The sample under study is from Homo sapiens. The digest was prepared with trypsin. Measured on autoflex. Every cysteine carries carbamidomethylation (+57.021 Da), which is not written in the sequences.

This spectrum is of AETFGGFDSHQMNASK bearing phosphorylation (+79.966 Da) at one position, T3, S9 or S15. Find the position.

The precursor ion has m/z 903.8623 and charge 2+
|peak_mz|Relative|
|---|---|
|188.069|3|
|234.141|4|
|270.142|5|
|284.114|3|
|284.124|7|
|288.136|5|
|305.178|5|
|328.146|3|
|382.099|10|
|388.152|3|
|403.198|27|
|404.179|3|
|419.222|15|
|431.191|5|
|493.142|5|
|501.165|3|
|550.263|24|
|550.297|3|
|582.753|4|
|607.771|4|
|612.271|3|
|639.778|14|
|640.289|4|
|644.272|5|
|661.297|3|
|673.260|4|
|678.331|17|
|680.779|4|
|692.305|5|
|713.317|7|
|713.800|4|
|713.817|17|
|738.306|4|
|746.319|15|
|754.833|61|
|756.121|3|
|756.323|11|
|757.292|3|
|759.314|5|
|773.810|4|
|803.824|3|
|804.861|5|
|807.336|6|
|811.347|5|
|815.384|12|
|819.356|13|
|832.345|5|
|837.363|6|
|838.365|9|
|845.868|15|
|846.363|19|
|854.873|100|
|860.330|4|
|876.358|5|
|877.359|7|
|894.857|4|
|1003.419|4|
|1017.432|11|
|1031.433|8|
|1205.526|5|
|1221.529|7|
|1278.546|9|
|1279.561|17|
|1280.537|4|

Assigned site T3: AET(+79.97)FGGFDSHQMNASK. The assignment to T3 agrees with b3 at 382.099, y12^2+ at 639.778 and y9 at 1017.432, while the assignment to S9 does not. Supporting ion data: y4 at 419.222, y5 at 550.263 and y6 at 678.331. Fit: T3, not S15.

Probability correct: 0.99
Peak identities: y2 234.141, b3-98 284.124, y3 305.178, b3 382.099, y4 419.222, b4-98 431.191, y5 550.263, y10^2+ 582.753, y12^2+ 639.778, y6-17 661.297, y6 678.331, b7-98 692.305, y13^2+ 713.317, b14-98^2+ 738.306, y14-98^2+ 754.833, y14^2+ 803.824, b8-98 807.336, y7 815.384, y15-98^2+ 819.356, p-98^2+ 854.873, p-18^2+ 894.857, y9 1017.432, b10-98 1031.433, y11 1221.529, y12 1278.546